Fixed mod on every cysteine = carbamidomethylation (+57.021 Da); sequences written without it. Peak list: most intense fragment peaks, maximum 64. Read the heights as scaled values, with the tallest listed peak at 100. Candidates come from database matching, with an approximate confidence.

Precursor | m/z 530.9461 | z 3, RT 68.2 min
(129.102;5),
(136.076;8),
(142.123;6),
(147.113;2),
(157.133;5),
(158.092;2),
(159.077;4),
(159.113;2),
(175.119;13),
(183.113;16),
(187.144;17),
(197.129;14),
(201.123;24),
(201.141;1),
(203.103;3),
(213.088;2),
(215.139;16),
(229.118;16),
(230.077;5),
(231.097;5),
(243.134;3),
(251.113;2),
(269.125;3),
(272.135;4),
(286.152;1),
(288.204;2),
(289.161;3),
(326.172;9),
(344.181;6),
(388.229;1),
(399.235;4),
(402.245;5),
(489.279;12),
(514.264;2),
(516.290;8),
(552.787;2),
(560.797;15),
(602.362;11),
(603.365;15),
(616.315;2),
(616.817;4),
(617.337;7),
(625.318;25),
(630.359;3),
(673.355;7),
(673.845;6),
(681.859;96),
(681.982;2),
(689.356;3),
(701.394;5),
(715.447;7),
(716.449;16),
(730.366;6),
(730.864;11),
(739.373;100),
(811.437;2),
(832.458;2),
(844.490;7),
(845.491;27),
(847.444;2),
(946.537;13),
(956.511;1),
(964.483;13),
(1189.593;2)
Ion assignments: 739.373 [y12++], 681.859 [y11++], 625.318 [y10++], 201.123 [a2], 229.118 [b2], 215.139 [internal-IE-CO], 560.797 [y9++], 964.483 [y8], 175.119 [y1], 730.864 [y12-NH3++], 136.076 [imm Y], 516.290 [y4], 617.337 [y5], 730.366 [y12-H2O++], 402.245 [y3], 399.235 [internal-IER], 272.135 [y2-NH3], 243.134 [internal-IE], 289.161 [y2], 811.437 [b7], 1189.593 [b10], 514.264 [internal-DIER], 616.315 [y10-H2O++], 158.092 [y1-NH3], 286.152 [internal-ER]
Proposed sequence: LDIERPSYTNLNR (99%)
PTMs: none
Formula: C68H111N21O23
Calculated mass: 1589.8162 Da
Precursor mass error: +0.2 ppm
Intensity explained: 60%
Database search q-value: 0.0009
Taxon: Nematostella vectensis
Peptide ends: one end was not made by the enzyme
Order taken from the database: P6-S7

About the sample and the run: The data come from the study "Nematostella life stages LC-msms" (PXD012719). The specimen is from Nematostella vectensis. Digestion protease: trypsin. Instrument: Q Exactive (fragmentation by HCD).